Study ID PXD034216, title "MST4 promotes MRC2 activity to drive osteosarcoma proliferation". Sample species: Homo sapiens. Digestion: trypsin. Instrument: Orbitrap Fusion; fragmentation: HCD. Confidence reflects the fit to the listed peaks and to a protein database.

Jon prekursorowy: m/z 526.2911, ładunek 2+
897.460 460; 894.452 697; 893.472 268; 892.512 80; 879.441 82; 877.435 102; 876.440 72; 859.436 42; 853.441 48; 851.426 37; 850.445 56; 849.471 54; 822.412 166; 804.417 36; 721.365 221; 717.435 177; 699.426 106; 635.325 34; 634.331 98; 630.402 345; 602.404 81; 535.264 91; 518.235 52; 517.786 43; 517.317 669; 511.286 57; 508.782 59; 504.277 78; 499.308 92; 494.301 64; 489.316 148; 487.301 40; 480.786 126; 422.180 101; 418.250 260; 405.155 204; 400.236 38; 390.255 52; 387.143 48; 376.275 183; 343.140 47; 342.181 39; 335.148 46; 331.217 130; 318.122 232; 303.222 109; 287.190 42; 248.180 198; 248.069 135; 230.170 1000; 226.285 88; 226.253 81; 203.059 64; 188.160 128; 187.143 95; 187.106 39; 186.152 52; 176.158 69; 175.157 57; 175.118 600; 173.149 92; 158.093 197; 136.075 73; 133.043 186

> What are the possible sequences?
1) (+229.16)-TSVISC(+57.02)R	99%

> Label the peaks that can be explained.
[(133.043, "immonium C(cam)"), (158.093, "y1-NH3"), (175.118, "y1"), (187.106, "int SV"), (230.170, "tag ion"), (248.069, "int SC(+57.02)"), (303.222, "a1"), (318.122, "y2-NH3"), (331.217, "b1"), (335.148, "y2"), (390.255, "a2"), (400.236, "b2-H2O"), (405.155, "y3-NH3"), (418.250, "b2"), (422.180, "y3"), (489.316, "a3"), (499.308, "b3-H2O"), (517.317, "b3"), (518.235, "y4-NH3"), (535.264, "y4"), (602.404, "a4"), (630.402, "b4"), (634.331, "y5"), (699.426, "b5-H2O"), (717.435, "b5"), (721.365, "y6")]

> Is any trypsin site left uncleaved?
None.

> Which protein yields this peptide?
Transcriptional repressor NF-X1 (NFX1, Q12986), residues 656 to 662.

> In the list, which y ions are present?
y1, y2, y3, y4, y5 and y6.

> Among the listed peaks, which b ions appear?
b1, b2, b3, b4 and b5.